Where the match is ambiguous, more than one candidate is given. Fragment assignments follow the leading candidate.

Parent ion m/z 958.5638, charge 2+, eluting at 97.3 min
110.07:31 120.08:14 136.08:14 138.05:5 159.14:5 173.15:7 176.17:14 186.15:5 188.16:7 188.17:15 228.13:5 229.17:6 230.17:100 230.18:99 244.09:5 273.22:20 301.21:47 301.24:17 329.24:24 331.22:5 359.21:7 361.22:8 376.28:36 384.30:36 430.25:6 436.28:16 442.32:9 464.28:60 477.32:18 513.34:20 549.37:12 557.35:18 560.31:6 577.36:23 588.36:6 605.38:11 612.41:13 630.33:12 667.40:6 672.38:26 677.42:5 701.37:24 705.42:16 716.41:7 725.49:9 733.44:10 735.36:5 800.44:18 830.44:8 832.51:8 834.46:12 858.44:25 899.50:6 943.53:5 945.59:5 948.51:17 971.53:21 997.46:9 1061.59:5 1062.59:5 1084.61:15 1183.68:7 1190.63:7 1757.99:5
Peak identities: 376.28 is y(1), 477.32 is y(2), 605.38 is y(3), 733.44 is y(4), 832.51 is y(5), 945.59 is y(6), 329.24 is b(1), 442.32 is b(2), 557.35 is b(3), 672.38 is b(4), 858.44 is b(6), 971.53 is b(7), 1084.61 is b(8), 1183.68 is b(9), 588.36 is y(3)-NH3, 716.41 is y(4)-NH3, 301.24 is a(1), 830.44 is a(6), 943.53 is a(7), 230.17 is whole tag
Candidates, best first:
- (tmt)-VLDDGELLVQQTK(tmt) 0.99
Calculated monoisotopic mass: 1915.1032 Da
Mass error: +5.1 ppm
Cleavages seen: 11 of 12
Protein match: Vesicle-fusing ATPase (NSF, P46459)
Protein's organism: Homo sapiens
Neutral mass: 1915.113 Da

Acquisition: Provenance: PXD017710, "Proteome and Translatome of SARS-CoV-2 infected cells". The sample derives from Homo sapiens. Recorded for this sample: run type: fraction series; material: cells; fraction: 3. Protease for the digest: trypsin. Spectra were acquired by HCD fragmentation; the instrument was Q Exactive HF.